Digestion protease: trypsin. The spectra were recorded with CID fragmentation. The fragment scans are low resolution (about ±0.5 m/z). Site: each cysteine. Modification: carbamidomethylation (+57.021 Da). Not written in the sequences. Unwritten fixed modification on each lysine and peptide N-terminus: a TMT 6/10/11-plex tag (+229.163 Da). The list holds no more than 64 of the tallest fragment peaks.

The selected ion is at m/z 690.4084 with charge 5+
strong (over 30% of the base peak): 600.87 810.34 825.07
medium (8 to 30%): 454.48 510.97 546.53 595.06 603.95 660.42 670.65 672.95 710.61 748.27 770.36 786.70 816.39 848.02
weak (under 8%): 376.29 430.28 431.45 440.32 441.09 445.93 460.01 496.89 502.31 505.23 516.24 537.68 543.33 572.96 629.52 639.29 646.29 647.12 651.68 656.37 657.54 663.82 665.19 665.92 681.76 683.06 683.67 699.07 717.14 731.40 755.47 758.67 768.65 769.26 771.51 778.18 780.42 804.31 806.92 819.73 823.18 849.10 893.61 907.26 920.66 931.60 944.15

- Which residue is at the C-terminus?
  That is lysine (K).

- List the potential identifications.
  AEIINHLADLLTDQREEILLANKK (very high)

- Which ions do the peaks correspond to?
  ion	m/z
y1	376.29
y6^2	572.96
y7^2	629.52
y13^3	672.95
y14^3	710.61
y15^3	748.27
y16^3	786.70
y17^3	810.34
y18^3	848.02
b4	656.37
b5	770.36
b6^2	454.48
b7^2	510.97
b8^2	546.53
b9^2	603.95
b10^2	660.42
b13^2	825.07
b13-17^2 or b13-18^2	816.39
b4 isotope	657.54
b5 isotope	771.51